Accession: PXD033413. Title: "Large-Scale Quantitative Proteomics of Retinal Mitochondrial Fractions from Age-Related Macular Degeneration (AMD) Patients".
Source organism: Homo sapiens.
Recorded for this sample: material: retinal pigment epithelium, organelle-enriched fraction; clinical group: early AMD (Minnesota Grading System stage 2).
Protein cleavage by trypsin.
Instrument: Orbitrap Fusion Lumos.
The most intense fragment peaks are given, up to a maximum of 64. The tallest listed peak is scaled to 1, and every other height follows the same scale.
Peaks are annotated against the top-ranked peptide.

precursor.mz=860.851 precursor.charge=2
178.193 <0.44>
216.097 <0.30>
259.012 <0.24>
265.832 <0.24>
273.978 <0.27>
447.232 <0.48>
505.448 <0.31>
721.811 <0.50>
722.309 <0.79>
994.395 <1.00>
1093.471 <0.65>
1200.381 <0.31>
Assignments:
447.232: y4+
994.395: y9+
1093.471: y10+ +V
721.811: y13++ +PDH
216.097: int NT
722.309: y13++ isotope
Top candidate: YDPDHVC[Carbamidomethyl]NASDNTGR
P(correct): 0.90
Chemical formula: C68H101N23O28S
Calculated mass: 1719.6907 Da
Share of listed intensity explained: 67%
Backbone bonds with an ion: 4 of 14
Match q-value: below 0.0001
Organism: Homo sapiens
Order not fixed by the main ion series: Y1-D2, P3-H5, C7-D11, N12-R15